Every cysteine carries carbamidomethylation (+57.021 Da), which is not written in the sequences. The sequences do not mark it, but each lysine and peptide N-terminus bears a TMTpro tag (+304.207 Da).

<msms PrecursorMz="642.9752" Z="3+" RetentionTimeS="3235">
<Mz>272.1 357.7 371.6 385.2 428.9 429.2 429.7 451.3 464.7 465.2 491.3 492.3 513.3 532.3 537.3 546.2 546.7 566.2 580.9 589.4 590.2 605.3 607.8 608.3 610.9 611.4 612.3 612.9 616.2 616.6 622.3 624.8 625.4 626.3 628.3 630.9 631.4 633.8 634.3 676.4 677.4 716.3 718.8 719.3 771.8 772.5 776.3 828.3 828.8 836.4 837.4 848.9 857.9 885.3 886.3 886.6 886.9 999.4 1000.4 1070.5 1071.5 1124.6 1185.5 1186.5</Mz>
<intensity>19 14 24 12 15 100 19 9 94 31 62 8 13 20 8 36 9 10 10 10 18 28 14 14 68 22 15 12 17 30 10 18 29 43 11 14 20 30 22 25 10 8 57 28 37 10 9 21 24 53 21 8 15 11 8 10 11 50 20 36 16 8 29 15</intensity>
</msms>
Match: ADGGHDAYCYQLPR (confidence 0.99)
Elemental formula: C77[13C]7H124N22[15N]2O26S
Intensity explained: 57%
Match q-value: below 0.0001
From protein: Xaa-Pro aminopeptidase (KY5_7929, A0A291QN39)
Protein positions: 101-114
Species: Streptomyces formicae
Residues the ladder does not order: P13-R14
Peaks accounted for:
272.1 y2 +PR
385.2 y3 +L
513.3 y4 +Q
676.4 y5 +Y
836.4 y6 +C
999.4 y7 +Y
1070.5 y8 +A
1185.5 y9 +D
718.8 y12(2+) +GGH
776.3 y13(2+) +D
491.3 b2 +AD
605.3 b4 +GG
371.6 b5(2+) +H
429.2 b6(2+) +D
464.7 b7(2+) +A
546.2 b8(2+) +Y
626.3 b9(2+) +C
771.8 b11(2+) +YQ
828.8 b12(2+) +L
537.3 b8-H2O(2+)
492.3 b2 13C
677.4 y5 13C
837.4 y6 13C
1000.4 y7 13C
1071.5 y8 13C
1186.5 y9 13C

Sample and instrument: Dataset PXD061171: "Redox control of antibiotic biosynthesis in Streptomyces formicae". This one is from Streptomyces formicae. The sample: material: whole-cell biomass; medium: SFM agar; time: 5 days growth. Proteins were proteolysed with trypsin. Instrument used: Orbitrap Eclipse. Fragmentation used: CID. MS2 resolution: low (0.5 m/z tolerance).